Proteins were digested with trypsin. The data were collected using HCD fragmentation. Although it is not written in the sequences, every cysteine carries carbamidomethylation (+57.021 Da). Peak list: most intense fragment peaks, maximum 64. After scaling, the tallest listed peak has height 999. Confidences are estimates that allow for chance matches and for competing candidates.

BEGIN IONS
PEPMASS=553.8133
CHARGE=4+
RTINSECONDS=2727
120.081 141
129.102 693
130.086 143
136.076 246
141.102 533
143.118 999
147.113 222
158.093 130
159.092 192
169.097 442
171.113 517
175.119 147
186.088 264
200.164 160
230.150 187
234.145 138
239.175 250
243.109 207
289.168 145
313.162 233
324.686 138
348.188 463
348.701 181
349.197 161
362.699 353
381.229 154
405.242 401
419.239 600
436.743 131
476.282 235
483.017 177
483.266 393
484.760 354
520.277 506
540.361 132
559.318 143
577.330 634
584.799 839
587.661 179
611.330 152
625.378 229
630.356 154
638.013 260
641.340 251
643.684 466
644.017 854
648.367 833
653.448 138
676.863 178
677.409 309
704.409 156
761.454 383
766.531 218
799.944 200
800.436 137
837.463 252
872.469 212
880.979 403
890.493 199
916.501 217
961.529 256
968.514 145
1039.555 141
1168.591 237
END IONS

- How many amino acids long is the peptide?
  Residues: 20.

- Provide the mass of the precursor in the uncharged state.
  2211.224 Da, found by subtracting 1.00728 from the m/z and multiplying the difference by 4.

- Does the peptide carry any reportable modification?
  Modifications to report: none.

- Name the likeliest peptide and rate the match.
  GLIPAYHRVIMAELATKNSK (very high)

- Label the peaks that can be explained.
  [(143.118, "a_2"), (644.017, "y_17 3+ 13C"), (648.367, "y_6"), (129.102, "y_1-H2O"), (577.330, "y_5"), (141.102, "internal PA-CO"), (171.113, "b_2"), (643.684, "y_17 3+"), (348.188, "y_3"), (169.097, "internal PA"), (880.979, "y_15 2+"), (483.266, "y_17 4+ 13C"), (761.454, "y_7"), (961.529, "y_9"), (136.076, "immonium Y"), (476.282, "y_4"), (147.113, "y_1"), (916.501, "y_16 2+"), (890.493, "y_8"), (230.150, "internal TK"), (587.661, "y_15 3+"), (483.017, "y_17 4+"), (630.356, "y_6-H2O"), (381.229, "y_7 2+"), (611.330, "y_16 3+"), (289.168, "y_5 2+"), (559.318, "y_5-H2O"), (130.086, "y_1-NH3"), (234.145, "y_2"), (324.686, "y_6 2+"), (436.743, "y_8-H2O 2+")]